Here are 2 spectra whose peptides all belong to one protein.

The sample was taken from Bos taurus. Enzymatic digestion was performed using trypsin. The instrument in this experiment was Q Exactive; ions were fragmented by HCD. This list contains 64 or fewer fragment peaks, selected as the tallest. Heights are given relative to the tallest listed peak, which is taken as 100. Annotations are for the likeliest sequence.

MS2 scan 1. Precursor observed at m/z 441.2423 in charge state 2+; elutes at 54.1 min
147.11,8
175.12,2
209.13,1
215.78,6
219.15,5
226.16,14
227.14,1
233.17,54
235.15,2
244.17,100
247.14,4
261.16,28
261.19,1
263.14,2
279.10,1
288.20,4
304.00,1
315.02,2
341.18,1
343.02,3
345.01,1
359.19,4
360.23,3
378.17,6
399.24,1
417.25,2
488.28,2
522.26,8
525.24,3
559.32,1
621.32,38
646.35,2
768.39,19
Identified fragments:
mz,ion
147.11,y(1)
244.17,y(2)
359.19,y(3)
522.26,y(4)
621.32,y(5)
768.39,y(6)
261.16,b(2)
360.23,b(3)
226.16,y(2)-18
227.14,y(2)-17
341.18,y(3)-18
233.17,a(2)
219.15,int. FV-28
235.15,int. VY-28
247.14,int. FV
263.14,int. VY
279.10,int. YD
378.17,int. VYD
Candidates:
#1 LFVYDPK (confidence 99%)

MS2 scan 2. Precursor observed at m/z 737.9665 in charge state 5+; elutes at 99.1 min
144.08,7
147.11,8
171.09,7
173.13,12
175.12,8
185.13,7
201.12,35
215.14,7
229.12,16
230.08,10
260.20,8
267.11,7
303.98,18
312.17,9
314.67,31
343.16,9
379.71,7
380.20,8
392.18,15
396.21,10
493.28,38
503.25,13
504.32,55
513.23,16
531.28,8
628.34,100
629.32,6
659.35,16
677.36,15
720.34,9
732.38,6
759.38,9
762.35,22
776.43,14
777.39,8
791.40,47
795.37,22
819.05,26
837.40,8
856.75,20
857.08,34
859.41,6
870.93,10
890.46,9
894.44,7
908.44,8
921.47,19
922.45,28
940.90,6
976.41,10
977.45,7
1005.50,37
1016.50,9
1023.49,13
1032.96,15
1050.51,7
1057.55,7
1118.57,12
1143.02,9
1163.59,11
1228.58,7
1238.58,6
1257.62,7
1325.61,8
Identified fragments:
mz,ion
147.11,y(1)
260.20,y(2)
504.32,y(4)
1016.50,y(8)
859.41,y(14)^2
1143.02,y(19)^2
762.35,y(19)^3
795.37,y(20)^3
819.05,y(21)^3
856.75,y(22)^3
894.44,y(23)^3
267.11,b(2)
380.20,b(3)
493.28,b(4)
677.36,b(6)
776.43,b(7)
890.46,b(8)
1005.50,b(9)
503.25,b(9)^2
1118.57,b(10)
659.35,b(6)-18
379.71,b(7)-18^2
1057.55,b(19)-18^2
343.16,int. NDI
513.23,int. PSVND
857.08,y(22)^3 M+1
Candidates:
#1 HELLPSVNDIIAVGPEHFYATNDHYFSDPFLK (confidence 99%)

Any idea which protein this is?
Serum paraoxonase/arylesterase 2 (PON2, Q58DS7).

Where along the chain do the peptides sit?
HELLPSVNDIIAVGPEHFYATNDHYFSDPFLK (160-191), LFVYDPK (290-296).

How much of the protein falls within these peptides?
11% of the protein: 39 of 354 residues.